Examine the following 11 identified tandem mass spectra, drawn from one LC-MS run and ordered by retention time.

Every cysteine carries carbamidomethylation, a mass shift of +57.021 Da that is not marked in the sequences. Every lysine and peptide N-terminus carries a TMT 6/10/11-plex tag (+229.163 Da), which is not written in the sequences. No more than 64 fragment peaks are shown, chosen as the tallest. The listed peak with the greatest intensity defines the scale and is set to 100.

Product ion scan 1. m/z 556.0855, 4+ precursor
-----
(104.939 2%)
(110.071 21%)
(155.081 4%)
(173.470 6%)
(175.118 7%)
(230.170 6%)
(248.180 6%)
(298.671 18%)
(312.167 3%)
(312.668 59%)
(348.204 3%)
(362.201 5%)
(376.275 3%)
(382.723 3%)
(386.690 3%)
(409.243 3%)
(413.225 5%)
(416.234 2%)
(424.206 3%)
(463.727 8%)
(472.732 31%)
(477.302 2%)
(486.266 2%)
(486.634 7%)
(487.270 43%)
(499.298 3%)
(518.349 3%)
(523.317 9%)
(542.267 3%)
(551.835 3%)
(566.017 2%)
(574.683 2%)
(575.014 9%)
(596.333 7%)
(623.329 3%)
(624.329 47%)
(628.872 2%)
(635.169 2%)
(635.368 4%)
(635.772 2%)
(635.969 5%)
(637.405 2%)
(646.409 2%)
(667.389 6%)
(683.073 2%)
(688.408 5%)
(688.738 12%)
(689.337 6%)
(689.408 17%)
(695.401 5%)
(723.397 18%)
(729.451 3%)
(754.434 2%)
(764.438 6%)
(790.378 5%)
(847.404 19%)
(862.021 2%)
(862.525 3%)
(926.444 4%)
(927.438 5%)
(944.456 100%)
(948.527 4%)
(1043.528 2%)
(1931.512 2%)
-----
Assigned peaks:
* 175.118 = y1 +R
* 499.298 = y4 +PVQ
* 667.389 = y6 +PA
* 764.438 = y7 +P
* 382.723 = y7^2
* 948.527 = y9 +PS
* 637.405 = b5^2
* 729.451 = b7^2 +PS
* 486.634 = b7^3
* 862.021 = b10^2 +PPA
* 575.014 = b10^3
* 683.073 = b13^3 +PVQ
* 551.835 = precursor-NH3^4
* 230.170 = intact tag
* 862.525 = b10^2 isotope
Interpretation: KEEAKPSPPAPVQR, probability 90%
Looks chimeric with: DAAHVPGTFEHTR/3 at m/z 556.29, with y3 413.225, b2 416.234, b3 487.270, y4 542.267, b4 624.329, y5 689.337, b5 723.397, y6 790.378, y7 847.404, y8 944.456, y9 1043.528

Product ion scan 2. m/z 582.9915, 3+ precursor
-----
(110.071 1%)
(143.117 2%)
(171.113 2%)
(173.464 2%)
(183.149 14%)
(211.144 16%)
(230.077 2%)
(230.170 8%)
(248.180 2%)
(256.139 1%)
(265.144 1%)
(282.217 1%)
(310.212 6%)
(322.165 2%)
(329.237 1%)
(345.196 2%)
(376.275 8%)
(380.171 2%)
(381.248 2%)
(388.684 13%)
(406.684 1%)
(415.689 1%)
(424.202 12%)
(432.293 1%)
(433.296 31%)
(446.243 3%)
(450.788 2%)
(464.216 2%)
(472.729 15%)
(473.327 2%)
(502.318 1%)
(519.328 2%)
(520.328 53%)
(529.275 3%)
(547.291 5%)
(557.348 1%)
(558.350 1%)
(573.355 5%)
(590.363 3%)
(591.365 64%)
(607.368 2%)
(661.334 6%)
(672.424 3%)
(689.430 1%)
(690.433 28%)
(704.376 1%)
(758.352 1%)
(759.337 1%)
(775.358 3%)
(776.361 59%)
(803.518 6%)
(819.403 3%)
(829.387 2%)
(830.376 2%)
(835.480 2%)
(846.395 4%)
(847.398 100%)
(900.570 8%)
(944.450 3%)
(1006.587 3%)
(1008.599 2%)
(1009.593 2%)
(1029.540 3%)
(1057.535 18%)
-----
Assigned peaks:
* 376.275 = y1 +K
* 433.296 = y2 +G
* 520.328 = y3 +S
* 591.365 = y4 +A
* 690.433 = y5 +V
* 803.518 = y6 +L
* 900.570 = y7 +P
* 450.788 = y7^2
* 345.196 = b1 +D
* 446.243 = b2 +T
* 547.291 = b3 +T
* 661.334 = b4 +N
* 776.361 = b5 +D
* 847.398 = b6 +A
* 944.450 = b7 +P
* 1057.535 = b8 +L
* 502.318 = y3-H2O
* 573.355 = y4-H2O
* 672.424 = y5-H2O
* 758.352 = b5-H2O
* 759.337 = b5-NH3
* 829.387 = b6-H2O
* 830.376 = b6-NH3
* 819.403 = a6
* 1029.540 = a8
* 143.117 = internal-VA-CO
* 171.113 = internal-VA
* 183.149 = internal-PL-CO
* 211.144 = internal-PL
* 230.077 = internal-ND
* 310.212 = internal-PLV
* 381.248 = internal-APLV
* 230.170 = intact tag
Interpretation: DTTNDAPLVASGK, probability 99%

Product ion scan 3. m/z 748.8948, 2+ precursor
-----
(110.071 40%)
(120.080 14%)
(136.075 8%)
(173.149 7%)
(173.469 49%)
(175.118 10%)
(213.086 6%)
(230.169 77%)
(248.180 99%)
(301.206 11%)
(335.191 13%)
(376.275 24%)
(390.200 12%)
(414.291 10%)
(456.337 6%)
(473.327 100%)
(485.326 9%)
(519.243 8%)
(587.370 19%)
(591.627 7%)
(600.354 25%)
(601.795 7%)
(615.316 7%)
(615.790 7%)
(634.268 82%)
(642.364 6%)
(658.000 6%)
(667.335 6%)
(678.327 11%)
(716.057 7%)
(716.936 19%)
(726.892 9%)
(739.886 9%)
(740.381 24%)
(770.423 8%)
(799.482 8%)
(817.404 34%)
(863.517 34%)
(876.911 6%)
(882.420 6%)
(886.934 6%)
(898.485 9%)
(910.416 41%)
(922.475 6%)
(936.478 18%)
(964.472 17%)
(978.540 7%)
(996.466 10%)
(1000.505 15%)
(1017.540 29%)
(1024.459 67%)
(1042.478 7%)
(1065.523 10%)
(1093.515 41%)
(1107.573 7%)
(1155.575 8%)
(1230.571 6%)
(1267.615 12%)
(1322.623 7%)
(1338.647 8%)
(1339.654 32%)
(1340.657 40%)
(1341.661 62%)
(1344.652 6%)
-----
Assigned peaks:
* 376.275 = y1 +K
* 473.327 = y2 +P
* 587.370 = y3 +N
* 863.517 = y5 +IY
* 978.540 = y6 +D
* 390.200 = b1 +C
* 519.243 = b2 +E
* 634.268 = b3 +D
* 910.416 = b5 +IY
* 1024.459 = b6 +N
* 882.420 = a5
* 996.466 = a6
* 739.886 = precursor-H2O^2
* 740.381 = precursor-NH3^2
* 136.075 = imm Y
* 230.169 = intact tag
Interpretation: CEDIYNPK, probability 99%

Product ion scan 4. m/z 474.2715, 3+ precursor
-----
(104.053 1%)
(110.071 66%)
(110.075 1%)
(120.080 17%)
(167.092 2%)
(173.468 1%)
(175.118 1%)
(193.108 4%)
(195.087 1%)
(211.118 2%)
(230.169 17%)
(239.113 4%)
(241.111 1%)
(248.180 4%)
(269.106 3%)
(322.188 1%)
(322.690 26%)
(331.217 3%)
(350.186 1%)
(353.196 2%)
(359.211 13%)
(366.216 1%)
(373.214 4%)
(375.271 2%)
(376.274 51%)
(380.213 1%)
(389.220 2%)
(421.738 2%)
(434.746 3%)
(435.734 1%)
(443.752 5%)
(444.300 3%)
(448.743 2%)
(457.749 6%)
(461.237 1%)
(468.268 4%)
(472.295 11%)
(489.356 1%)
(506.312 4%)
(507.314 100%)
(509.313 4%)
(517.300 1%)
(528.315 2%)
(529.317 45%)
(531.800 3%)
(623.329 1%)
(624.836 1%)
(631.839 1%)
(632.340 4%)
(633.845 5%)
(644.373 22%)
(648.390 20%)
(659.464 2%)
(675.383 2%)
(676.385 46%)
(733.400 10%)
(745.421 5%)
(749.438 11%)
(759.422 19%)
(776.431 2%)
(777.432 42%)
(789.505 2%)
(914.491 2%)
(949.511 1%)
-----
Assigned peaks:
* 376.274 = y1 +K
* 507.314 = y2 +M
* 644.373 = y3 +H
* 322.690 = y3^2
* 745.421 = y4 +T
* 373.214 = y4^2
* 949.511 = y6 +GF
* 531.800 = y7^2 +I
* 359.211 = b1 +E
* 472.295 = b2 +I
* 529.317 = b3 +G
* 676.385 = b4 +F
* 777.432 = b5 +T
* 914.491 = b6 +H
* 457.749 = b6^2
* 759.422 = b5-H2O
* 448.743 = b6-H2O^2
* 331.217 = a1
* 444.300 = a2
* 648.390 = a4
* 749.438 = a5
* 468.268 = precursor-H2O^3
* 211.118 = internal-TH-CO
* 239.113 = internal-TH
* 241.111 = internal-HM-CO
* 269.106 = internal-HM
* 104.053 = imm M
* 110.071 = imm H
* 120.080 = imm F
* 230.169 = intact tag
Interpretation: EIGFTHMK, probability 99%

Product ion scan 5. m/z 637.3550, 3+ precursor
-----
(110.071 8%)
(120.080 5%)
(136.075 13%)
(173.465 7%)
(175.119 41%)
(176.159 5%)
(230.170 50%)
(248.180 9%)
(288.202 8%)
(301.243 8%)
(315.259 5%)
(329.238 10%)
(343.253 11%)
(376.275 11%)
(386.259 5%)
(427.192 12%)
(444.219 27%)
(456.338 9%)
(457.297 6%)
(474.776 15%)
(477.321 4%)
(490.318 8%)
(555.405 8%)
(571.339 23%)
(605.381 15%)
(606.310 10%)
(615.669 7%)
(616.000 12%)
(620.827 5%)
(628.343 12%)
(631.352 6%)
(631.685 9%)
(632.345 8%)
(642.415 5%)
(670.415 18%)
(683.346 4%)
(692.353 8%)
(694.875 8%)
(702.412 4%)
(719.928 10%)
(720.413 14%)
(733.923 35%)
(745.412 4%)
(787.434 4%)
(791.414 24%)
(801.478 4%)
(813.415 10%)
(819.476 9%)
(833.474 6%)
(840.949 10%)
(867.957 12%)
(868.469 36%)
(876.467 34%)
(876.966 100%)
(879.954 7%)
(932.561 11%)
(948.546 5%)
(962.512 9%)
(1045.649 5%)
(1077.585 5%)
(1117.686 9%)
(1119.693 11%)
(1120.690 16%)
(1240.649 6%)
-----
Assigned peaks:
* 175.119 = y1 +R
* 444.219 = y4 +PGD
* 801.478 = y5 +K
* 948.546 = y6 +F
* 474.776 = y6^2
* 1077.585 = y7 +E
* 1240.649 = y8 +Y
* 620.827 = y8^2
* 791.414 = y12^2
* 329.238 = b1 +V
* 386.259 = b2 +G
* 457.297 = b3 +A
* 571.339 = b4 +N
* 833.474 = b6 +VY
* 962.512 = b7 +E
* 733.923 = b9^2 +FK
* 868.469 = b12^2 +PGD
* 427.192 = y4-NH3
* 301.243 = a1
* 631.352 = precursor-H2O^3
* 631.685 = precursor-NH3^3
* 120.080 = imm F
* 136.075 = imm Y
* 230.170 = intact tag
Interpretation: VGANVYEFKPGDR, probability 99%

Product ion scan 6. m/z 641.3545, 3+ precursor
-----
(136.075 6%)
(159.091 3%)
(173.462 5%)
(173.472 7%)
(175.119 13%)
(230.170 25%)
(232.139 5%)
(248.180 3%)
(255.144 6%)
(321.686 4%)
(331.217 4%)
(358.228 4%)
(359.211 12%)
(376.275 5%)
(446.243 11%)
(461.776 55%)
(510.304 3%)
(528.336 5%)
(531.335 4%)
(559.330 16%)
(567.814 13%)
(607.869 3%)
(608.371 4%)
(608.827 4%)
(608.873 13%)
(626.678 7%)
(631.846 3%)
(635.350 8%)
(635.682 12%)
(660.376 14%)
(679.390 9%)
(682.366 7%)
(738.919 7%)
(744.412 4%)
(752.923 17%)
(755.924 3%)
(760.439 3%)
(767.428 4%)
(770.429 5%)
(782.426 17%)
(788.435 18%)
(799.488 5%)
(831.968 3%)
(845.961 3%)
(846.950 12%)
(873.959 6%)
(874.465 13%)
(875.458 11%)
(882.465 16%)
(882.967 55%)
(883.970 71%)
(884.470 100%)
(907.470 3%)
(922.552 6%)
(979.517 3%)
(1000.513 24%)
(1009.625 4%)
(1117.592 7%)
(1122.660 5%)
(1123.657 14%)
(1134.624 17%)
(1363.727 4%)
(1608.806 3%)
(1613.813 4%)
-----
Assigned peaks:
* 175.119 = y1 +R
* 232.139 = y2 +G
* 922.552 = y5 +KFW
* 461.776 = y5^2
* 1134.624 = y7 +PD
* 567.814 = y7^2
* 631.846 = y8^2 +Q
* 1363.727 = y9 +T
* 682.366 = y9^2
* 782.426 = y11^2 +SI
* 359.211 = b1 +E
* 446.243 = b2 +S
* 559.330 = b3 +I
* 660.376 = b4 +T
* 788.435 = b5 +Q
* 1000.513 = b7 +PD
* 679.390 = b8^2 +K
* 752.923 = b9^2 +F
* 845.961 = b10^2 +W
* 874.465 = b11^2 +G
* 1117.592 = y7-NH3
* 770.429 = b5-H2O
* 744.412 = b9-NH3^2
* 331.217 = a1
* 531.335 = a3
* 760.439 = a5
* 635.350 = precursor-H2O^3
* 635.682 = precursor-NH3^3
* 159.091 = imm W
* 230.170 = intact tag
Interpretation: ESITQPDKFWGR, probability 99%

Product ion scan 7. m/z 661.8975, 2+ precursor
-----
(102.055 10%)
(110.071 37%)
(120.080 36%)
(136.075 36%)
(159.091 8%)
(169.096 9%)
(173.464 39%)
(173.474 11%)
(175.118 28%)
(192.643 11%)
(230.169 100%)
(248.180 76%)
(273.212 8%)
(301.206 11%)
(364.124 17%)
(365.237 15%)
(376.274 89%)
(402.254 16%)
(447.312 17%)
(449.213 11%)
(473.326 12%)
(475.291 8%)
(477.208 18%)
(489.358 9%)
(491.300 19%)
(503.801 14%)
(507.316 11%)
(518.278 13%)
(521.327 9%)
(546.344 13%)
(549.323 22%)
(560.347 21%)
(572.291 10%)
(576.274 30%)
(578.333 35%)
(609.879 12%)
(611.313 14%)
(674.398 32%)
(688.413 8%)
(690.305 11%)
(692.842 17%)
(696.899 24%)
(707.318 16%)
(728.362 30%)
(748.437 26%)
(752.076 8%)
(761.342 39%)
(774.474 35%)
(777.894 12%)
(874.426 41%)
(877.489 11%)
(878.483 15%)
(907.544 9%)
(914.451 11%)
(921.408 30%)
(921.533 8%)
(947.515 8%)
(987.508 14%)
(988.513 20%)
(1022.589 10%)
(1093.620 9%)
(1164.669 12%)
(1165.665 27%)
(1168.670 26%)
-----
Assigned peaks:
* 376.274 = y1 +K
* 507.316 = y2 +M
* 774.474 = y5 +PGL
* 921.533 = y6 +F
* 1022.589 = y7 +T
* 301.206 = b1 +A
* 402.254 = b2 +T
* 549.323 = b3 +F
* 947.515 = b7
* 273.212 = a1
* 521.327 = a3
* 120.080 = imm F
* 230.169 = intact tag
Interpretation: ATFPGLMK, probability 98%

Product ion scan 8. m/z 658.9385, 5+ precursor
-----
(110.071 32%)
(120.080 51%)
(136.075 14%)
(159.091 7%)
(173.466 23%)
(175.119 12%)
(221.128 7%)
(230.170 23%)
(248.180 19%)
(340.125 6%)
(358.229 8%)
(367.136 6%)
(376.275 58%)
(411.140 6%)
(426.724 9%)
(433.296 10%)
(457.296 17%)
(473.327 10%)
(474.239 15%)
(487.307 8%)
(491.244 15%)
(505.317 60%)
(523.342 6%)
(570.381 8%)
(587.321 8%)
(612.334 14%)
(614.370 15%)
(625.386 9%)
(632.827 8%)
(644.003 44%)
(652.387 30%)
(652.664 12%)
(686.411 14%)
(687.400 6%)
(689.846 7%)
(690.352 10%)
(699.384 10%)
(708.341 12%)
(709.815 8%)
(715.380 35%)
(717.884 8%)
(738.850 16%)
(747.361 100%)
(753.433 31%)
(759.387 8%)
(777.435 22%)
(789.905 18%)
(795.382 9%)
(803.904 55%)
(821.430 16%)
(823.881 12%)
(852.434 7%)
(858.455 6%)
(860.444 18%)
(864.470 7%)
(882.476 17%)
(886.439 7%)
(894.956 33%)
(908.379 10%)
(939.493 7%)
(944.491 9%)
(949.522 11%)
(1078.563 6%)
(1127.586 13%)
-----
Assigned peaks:
* 376.275 = y1 +K
* 505.317 = y2 +E
* 652.387 = y3 +F
* 753.433 = y4 +T
* 882.476 = y5 +E
* 358.229 = b1 +Q
* 457.296 = b2 +V
* 570.381 = b3 +I
* 1127.586 = b8
* 632.827 = b9^2 +H
* 689.846 = b10^2 +N
* 747.361 = b11^2 +D
* 803.904 = b12^2 +L
* 860.444 = b13^2 +I
* 487.307 = y2-H2O
* 864.470 = y5-H2O
* 738.850 = b11-NH3^2
* 894.956 = b14-H2O^2
* 944.491 = b15-H2O^2
* 367.136 = internal-HND
* 110.071 = imm H
* 120.080 = imm F
* 230.170 = intact tag
* 690.352 = b10^2 isotope
Interpretation: QVIEENNAHNDLISVQNNFETFEK, probability 99%

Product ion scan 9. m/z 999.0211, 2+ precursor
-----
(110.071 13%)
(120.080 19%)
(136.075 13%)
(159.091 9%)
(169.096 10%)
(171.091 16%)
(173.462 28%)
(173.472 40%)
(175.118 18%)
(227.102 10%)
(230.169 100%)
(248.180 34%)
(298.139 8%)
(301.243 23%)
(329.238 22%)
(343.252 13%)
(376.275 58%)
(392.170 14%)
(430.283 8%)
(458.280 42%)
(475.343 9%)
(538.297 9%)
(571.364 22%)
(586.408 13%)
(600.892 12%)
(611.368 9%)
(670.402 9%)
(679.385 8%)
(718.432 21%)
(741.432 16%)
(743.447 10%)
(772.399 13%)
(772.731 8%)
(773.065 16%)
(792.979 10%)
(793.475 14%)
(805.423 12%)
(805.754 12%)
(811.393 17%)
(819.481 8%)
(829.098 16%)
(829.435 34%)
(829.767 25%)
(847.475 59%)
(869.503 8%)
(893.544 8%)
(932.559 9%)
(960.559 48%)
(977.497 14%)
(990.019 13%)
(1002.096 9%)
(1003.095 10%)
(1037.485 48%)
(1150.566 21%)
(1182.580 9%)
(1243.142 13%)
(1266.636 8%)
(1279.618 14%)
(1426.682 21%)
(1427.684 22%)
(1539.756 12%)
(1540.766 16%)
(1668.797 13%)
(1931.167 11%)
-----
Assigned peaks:
* 175.118 = y1 +R
* 538.297 = y4 +YTV
* 811.393 = y7 +SGE
* 1037.485 = y9 +PE
* 1150.566 = y10 +I
* 1279.618 = y11 +E
* 1426.682 = y12 +F
* 1539.756 = y13 +I
* 1668.797 = y14 +E
* 329.238 = b1 +V
* 458.280 = b2 +E
* 571.364 = b3 +I
* 718.432 = b4 +F
* 847.475 = b5 +E
* 960.559 = b6 +I
* 301.243 = a1
* 430.283 = a2
* 819.481 = a5
* 932.559 = a6
* 990.019 = precursor-H2O^2
* 120.080 = imm F
* 136.075 = imm Y
* 230.169 = intact tag
* 1427.684 = y12 isotope
* 1540.766 = y13 isotope
Interpretation: VEIFEIPESGEYTVR, probability 99%

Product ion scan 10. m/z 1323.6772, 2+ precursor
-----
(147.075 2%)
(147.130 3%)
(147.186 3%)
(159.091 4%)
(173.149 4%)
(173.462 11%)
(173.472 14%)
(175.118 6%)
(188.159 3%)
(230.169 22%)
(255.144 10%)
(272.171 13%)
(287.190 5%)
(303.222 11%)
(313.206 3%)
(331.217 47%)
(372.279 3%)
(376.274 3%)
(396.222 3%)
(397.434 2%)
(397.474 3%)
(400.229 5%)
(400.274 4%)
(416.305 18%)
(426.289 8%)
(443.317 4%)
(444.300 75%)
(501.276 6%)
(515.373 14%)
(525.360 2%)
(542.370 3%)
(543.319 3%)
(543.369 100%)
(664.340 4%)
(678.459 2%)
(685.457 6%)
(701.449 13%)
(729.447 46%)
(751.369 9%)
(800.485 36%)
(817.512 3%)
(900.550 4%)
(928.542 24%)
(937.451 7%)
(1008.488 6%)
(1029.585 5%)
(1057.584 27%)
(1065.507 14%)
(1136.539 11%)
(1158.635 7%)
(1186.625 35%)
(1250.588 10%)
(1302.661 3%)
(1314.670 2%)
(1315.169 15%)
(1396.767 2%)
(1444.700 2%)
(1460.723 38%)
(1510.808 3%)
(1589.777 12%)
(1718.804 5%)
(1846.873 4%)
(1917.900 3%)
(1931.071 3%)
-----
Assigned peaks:
* 175.118 = y1 +R
* 272.171 = y2 +P
* 400.229 = y3 +Q
* 501.276 = y4 +T
* 664.340 = y5 +Y
* 751.369 = y6 +S
* 937.451 = y7 +W
* 1008.488 = y8 +A
* 1065.507 = y9 +G
* 1136.539 = y10 +A
* 1250.588 = y11 +N
* 1460.723 = y13 +PL
* 1589.777 = y14 +E
* 1718.804 = y15 +E
* 1846.873 = y16 +Q
* 1917.900 = y17 +A
* 331.217 = b1 +T
* 444.300 = b2 +I
* 543.369 = b3 +V
* 729.447 = b4 +W
* 800.485 = b5 +A
* 928.542 = b6 +Q
* 1057.584 = b7 +E
* 1186.625 = b8 +E
* 1396.767 = b10 +PL
* 1510.808 = b11 +N
* 255.144 = y2-NH3
* 426.289 = b2-H2O
* 525.360 = b3-H2O
* 303.222 = a1
* 416.305 = a2
* 515.373 = a3
* 701.449 = a4
* 900.550 = a6
* 1029.585 = a7
* 1158.635 = a8
* 1314.670 = precursor-H2O^2
* 1315.169 = precursor-NH3^2
* 396.222 = internal-PLNA
* 159.091 = imm W
* 230.169 = intact tag
Interpretation: TIVWAQEEPLNAGAWSYTQPR, probability 99%

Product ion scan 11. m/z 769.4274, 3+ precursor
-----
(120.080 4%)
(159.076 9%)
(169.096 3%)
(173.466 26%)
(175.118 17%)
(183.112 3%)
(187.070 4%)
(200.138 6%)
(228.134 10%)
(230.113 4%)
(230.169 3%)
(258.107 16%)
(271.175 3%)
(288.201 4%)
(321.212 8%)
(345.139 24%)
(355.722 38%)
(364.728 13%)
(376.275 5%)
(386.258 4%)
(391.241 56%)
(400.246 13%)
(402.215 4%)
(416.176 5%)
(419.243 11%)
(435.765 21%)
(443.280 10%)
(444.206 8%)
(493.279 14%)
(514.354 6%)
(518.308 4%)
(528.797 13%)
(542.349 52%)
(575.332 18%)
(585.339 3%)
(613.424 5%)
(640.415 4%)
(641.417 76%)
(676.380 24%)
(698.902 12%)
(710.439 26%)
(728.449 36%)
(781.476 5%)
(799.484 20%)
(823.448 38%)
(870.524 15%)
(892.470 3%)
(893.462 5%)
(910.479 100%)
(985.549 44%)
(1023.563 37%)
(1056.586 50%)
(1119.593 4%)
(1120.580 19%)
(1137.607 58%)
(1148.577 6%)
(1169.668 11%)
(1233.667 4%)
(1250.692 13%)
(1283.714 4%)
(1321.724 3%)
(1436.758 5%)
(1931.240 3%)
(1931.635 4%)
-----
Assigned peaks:
* 175.118 = y1 +R
* 288.201 = y2 +L
* 419.243 = y3 +M
* 518.308 = y4 +V
* 575.332 = y5 +G
* 676.380 = y6 +T
* 823.448 = y7 +F
* 910.479 = y8 +S
* 1023.563 = y9 +L
* 1137.607 = y10 +N
* 1250.692 = y11 +L
* 1321.724 = y12 +A
* 1436.758 = y13 +D
* 386.258 = b2 +GV
* 443.280 = b3 +G
* 542.349 = b4 +V
* 641.417 = b5 +V
* 728.449 = b6 +S
* 799.484 = b7 +A
* 870.524 = b8 +A
* 985.549 = b9 +D
* 1056.586 = b10 +A
* 1169.668 = b11 +L
* 1283.714 = b12 +N
* 271.175 = y2-NH3
* 402.215 = y3-NH3
* 892.470 = y8-H2O
* 1119.593 = y10-H2O
* 1120.580 = y10-NH3
* 1233.667 = y11-NH3
* 710.439 = b6-H2O
* 781.476 = b7-H2O
* 514.354 = a4
* 613.424 = a5
* 159.076 = internal-SA
* 187.070 = internal-AD
* 200.138 = internal-LN-CO
* 228.134 = internal-LN
* 230.113 = internal-SAA
* 258.107 = internal-AAD
* 345.139 = internal-SAAD
* 120.080 = imm F
* 230.169 = intact tag
Interpretation: GVGVVSAADALNLSFTGVMLR, probability 99%

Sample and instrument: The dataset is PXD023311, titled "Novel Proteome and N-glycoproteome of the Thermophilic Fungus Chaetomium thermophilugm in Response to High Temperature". Sample: Thermochaetoides thermophila. The sample: strain: CGMCC 3.17990; material: mycelium; medium: CCM medium; time: 3 days growth; temperature: 30, 50 and 55 °C mixed in one TMT set; fraction: 10. Peptides were generated by digestion with trypsin. Note that the data were acquired on Q Exactive Plus with HCD fragmentation.